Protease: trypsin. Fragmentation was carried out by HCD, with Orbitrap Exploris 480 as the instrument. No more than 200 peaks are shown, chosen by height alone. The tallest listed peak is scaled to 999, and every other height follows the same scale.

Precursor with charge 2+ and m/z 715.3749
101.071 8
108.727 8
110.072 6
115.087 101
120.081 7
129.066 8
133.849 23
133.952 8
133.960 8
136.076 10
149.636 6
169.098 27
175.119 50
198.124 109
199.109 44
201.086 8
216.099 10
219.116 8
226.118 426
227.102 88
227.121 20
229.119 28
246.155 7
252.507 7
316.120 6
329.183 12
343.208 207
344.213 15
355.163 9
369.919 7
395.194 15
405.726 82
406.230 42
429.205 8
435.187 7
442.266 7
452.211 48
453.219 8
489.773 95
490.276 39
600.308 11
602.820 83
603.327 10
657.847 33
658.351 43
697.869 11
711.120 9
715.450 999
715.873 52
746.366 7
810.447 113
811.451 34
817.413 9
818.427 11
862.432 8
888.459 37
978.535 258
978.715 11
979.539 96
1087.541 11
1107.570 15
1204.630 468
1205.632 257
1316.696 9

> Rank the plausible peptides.
1. PQPEPAPLAADPAR (prob. 0.99)

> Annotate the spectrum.
imm Q = 101.071, internal PA = 169.098, y1 = 175.119, a2 = 198.124, internal PE-CO = 199.109, b2 = 226.118, internal PE = 227.102, b2 isotope = 227.121, y2 = 246.155, y3 = 343.208, y3 isotope = 344.213, internal QPE = 355.163, internal PEPA = 395.194, y8++ = 405.726, y8++ isotope = 406.230, b4-NH3 = 435.187, b4 = 452.211, b4 isotope = 453.219, y10++ = 489.773, y10++ isotope = 490.276, y6 = 600.308, y12++ = 602.820, y12++ isotope = 603.327, y13-H2O++ = 657.847, y13-H2O++ isotope = 658.351, y8 = 810.447, y8 isotope = 811.451, y10 = 978.535, y10 isotope = 979.539, b11 = 1087.541, y11 = 1107.570, y12 = 1204.630, y12 isotope = 1205.632

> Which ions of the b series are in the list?
b2, b4 and b11.